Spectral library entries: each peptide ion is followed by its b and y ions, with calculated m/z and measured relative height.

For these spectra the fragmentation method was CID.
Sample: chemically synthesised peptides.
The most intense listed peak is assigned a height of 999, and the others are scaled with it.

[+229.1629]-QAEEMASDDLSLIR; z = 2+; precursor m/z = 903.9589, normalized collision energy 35
358.229 180 b1
401.287 50 y3
429.266 120 b2
488.319 50 y4
558.308 220 b3
601.403 999 y5
687.351 320 b4
689.830 10 y12++
716.430 579 y6
818.392 270 b5
831.457 80 y7
889.429 240 b6
918.489 120 y8
976.461 70 b7
989.526 150 y9
1091.488 519 b8
1120.567 230 y10
1206.515 929 b9
1249.609 190 y11
1319.599 80 b10
1378.652 140 y12
1406.631 60 b11
1449.689 280 y13
1519.715 70 b12
1632.799 120 b13

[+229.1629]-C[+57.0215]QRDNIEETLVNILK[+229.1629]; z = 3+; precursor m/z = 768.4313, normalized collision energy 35
337.684 20 b3++
376.276 340 y1
390.201 10 b1
395.197 180 b4++
452.219 40 b5++
489.360 759 y2
508.761 30 b6++
518.259 20 b2
573.282 160 b7++
602.444 240 y3
637.803 250 b8++
674.361 80 b3
688.327 470 b9++
700.932 30 y10++
716.487 729 y4
744.869 480 b10++
757.953 10 y11++
789.388 50 b4
794.404 450 b11++
815.555 360 y5
851.425 999 b12++
907.967 759 b13++
928.639 70 y6
957.547 30 y14++
964.509 270 b14++
1016.514 20 b6
1029.687 100 y7
1145.557 20 b7
1158.729 50 y8
1274.600 30 b8
1287.772 10 y9
1375.647 20 b9
1488.731 30 b10
1514.899 30 y11
1587.800 20 b11

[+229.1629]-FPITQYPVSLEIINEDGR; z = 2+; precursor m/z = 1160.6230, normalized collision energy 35
347.167 20 y3
377.239 240 b1
474.291 60 b2
476.210 10 y4
573.293 20 y10++
587.375 130 b3
590.253 60 y5
622.828 60 y11++
671.354 20 y12++
688.423 110 b4
703.337 90 y6
816.482 470 b5
945.464 100 y8
972.507 120 y17++
979.545 500 b6
1058.548 70 y9
1076.598 20 b7
1145.580 140 y10
1175.666 60 b8
1244.648 50 y11
1262.698 40 b9
1341.701 999 y12
1375.782 40 b10
1504.764 430 y13
1617.909 100 b12
1632.823 70 y14
1730.993 70 b13
1733.870 170 y15
1845.036 20 b14
1846.954 40 y16
1944.007 619 y17
1974.078 40 b15

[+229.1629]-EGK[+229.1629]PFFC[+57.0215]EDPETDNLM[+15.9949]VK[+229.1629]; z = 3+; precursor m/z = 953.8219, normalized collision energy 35
359.213 20 b1
376.276 60 y1
387.250 20 b3++
475.344 30 y2
509.310 20 b5++
582.845 40 b6++
622.380 40 y3
646.342 30 y9++
662.860 40 b7++
727.381 80 b8++
735.464 20 y4
773.492 40 b3
784.895 999 b9++
833.421 10 b10++
849.507 70 y5
897.942 40 b11++
921.926 20 y13++
1005.980 170 b13++
1063.001 70 b14++
1065.581 30 y7
1119.543 80 b15++
1164.682 10 b6
1193.061 40 b16++
1194.624 10 y8
1242.595 40 b17++
1251.126 10 y17++
1291.677 310 y9
1406.703 10 y10
1453.755 10 b8
1568.782 60 b9

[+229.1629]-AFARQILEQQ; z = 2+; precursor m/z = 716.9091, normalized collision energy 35
275.135 20 y2
301.207 70 b1
402.240 60 b5++
448.276 50 b2
457.756 20 y7++
458.782 60 b6++
515.324 120 b7++
517.262 20 y4
519.313 50 b3
566.809 30 y9++
579.845 839 b8++
630.346 260 y5
643.875 999 b9++
675.414 60 b4
758.404 10 y6
803.473 30 b5
914.505 30 y7
916.557 110 b6
985.543 60 y8
1029.641 150 b7
1132.611 110 y9
1158.683 200 b8
1286.742 70 b9

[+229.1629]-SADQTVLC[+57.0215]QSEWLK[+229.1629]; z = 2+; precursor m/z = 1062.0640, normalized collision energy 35
317.202 50 b1
376.276 410 y1
388.239 100 b2
489.360 250 y2
503.266 999 b3
631.325 260 b4
675.439 450 y3
732.373 370 b5
804.482 180 y4
831.441 639 b6
891.514 340 y5
944.525 529 b7
1019.572 260 y6
1104.556 240 b8
1179.603 569 y7
1232.614 210 b9
1292.687 799 y8
1319.646 70 b10
1391.755 260 y9
1448.689 300 b11
1492.803 200 y10
1620.862 549 y11
1634.768 160 b12
1735.889 70 y12
1747.852 240 b13
1806.926 60 y13

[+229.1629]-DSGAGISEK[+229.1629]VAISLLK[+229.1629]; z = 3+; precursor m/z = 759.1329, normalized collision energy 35
345.197 140 b1
376.276 450 y1
432.229 50 b2
486.836 20 y7++
489.251 490 b3
560.288 100 b4
602.444 190 y3
617.309 90 b5
652.367 460 b9++
665.465 260 y8++
689.476 589 y4
701.901 849 b10++
730.393 270 b6
737.419 999 b11++
773.503 180 y10++
793.961 739 b12++
802.560 290 y5
817.425 60 b7
830.045 80 y11++
837.477 230 b13++
858.555 100 y12++
873.597 380 y6
894.019 220 b14++
922.585 90 y14++
946.468 150 b8
950.561 200 b15++
966.101 250 y15++
972.665 170 y7
1303.726 10 b9
1329.923 10 y8
1402.794 20 b10
1473.831 20 b11
1545.998 10 y10
1586.915 20 b12

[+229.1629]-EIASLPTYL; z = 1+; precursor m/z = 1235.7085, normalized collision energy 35
359.213 70 b1
472.297 150 b2
493.266 30 y4
543.334 270 b3
630.366 539 b4
743.450 999 b5
764.419 10 y7
840.503 30 b6
877.503 30 y8
941.551 150 b7
1104.614 480 b8

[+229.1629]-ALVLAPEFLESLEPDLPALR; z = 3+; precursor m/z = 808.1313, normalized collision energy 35
414.291 10 b2
456.293 210 y4
513.360 40 b3
697.481 350 b5
781.457 999 y7
910.499 340 y8
923.576 50 b7
1023.583 50 y9
1070.645 80 b8
1110.615 40 y10
1183.729 50 b9
1239.658 10 y11
1312.771 40 b10
1399.803 10 b11
1641.930 50 b13

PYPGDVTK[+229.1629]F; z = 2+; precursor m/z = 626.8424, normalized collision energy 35
261.123 30 b2
415.198 30 b4
496.784 999 y7++
523.344 30 y2
530.225 60 b5
544.303 170 b8++
578.316 50 y8++
723.460 50 y4
838.487 10 y5
895.509 20 y6
992.561 190 y7

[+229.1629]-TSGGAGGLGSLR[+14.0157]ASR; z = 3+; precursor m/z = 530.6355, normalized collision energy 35
175.119 40 y1
262.151 20 y2
308.698 20 y5++
331.218 50 b1
333.188 70 y3
352.214 20 y6++
380.725 20 y7++
418.250 20 b2
437.267 20 y8++
465.778 10 y9++
475.271 40 b3
494.288 50 y10++
503.305 20 y4
558.318 30 y12++
586.828 60 y13++
603.330 60 b5
616.389 20 y5
629.359 60 b12++
630.344 150 y14++
660.351 60 b6
664.878 30 b13++
703.421 10 y6
708.394 310 b14++
717.373 999 b7
760.442 10 y7
830.457 50 b8
887.478 20 b9
974.510 20 b10

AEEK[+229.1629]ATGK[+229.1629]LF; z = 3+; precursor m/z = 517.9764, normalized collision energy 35
166.086 60 y1
201.087 100 b2
279.170 120 y2
330.130 100 b3
344.197 200 b4++
347.228 40 y4++
379.716 300 b5++
397.752 280 y5++
430.240 619 b6++
433.271 180 y6++
458.750 120 b7++
611.900 240 y7++
636.428 160 y3
637.379 539 b8++
676.421 200 y8++
687.387 220 b4
693.450 999 y4
740.942 20 y9++
758.425 160 b5
794.497 440 y5
865.534 100 y6